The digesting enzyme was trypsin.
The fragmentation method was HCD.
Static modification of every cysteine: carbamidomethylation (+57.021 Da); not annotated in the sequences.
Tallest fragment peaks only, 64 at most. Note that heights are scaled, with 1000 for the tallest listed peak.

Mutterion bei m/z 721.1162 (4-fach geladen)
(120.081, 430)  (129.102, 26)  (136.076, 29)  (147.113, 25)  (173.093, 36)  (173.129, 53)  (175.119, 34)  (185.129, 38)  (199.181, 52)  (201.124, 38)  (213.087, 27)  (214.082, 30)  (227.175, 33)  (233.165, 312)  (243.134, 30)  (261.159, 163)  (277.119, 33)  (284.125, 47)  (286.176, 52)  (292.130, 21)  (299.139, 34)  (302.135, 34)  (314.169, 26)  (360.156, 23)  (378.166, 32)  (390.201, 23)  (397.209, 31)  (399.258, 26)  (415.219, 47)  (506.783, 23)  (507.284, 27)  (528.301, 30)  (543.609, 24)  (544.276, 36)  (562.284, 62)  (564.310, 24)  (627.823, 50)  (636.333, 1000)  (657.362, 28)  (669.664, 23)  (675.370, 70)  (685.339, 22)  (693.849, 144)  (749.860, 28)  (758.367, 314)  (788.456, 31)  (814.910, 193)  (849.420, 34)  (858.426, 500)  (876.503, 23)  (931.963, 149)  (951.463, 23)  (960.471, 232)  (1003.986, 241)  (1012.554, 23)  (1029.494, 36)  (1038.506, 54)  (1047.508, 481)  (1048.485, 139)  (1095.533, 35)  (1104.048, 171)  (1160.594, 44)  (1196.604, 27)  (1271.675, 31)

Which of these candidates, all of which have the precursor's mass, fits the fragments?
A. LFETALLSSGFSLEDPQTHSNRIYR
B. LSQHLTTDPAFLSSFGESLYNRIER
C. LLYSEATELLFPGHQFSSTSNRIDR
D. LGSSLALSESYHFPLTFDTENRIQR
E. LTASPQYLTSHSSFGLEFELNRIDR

The answer is A. b and y ion matches: 19 for A, 2 for B, 2 for C, 1 for D and 3 for E.

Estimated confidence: confident
Fragment annotation: 636.33 y10^2+, 858.43 y14^2+, 1047.51 y18^2+, 120.08 Imm-F, 758.37 y12^2+, 233.17 a2, 1003.99 y17^2+, 960.47 y16^2+, 814.91 y13^2+, 1104.05 y19^2+, 261.16 b2, 931.96 y15^2+, 693.85 y11^2+, 675.37 b6, 562.28 b5, 1038.51 y18-H2O^2+, 173.13 internal LS-CO, 199.18 internal LL-CO, 286.18 internal TAL, 627.82 y10-NH3^2+, 415.22 internal ETAL, 284.13 internal ETA-H2O, 1160.59 y20^2+, 201.12 internal LS, 185.13 internal AL, 544.28 b5-H2O, 173.09 internal TA, 1095.53 y19-NH3^2+, 175.12 y1, 302.14 internal ETA, 849.42 y14-H2O^2+, 277.12 internal FE, 227.18 internal LL, 378.17 internal FET, 788.46 b7, 243.13 internal LE, 136.08 Imm-Y, 657.36 b6-H2O, 749.86 y12-NH3^2+, 213.09 internal DP, 399.26 internal TALL, 543.61 y13^3+, 360.16 internal FET-H2O, 390.20 b3, 951.46 y16-H2O^2+, 669.66 y17^3+, 685.34 y11-NH3^2+, 292.13 internal SGF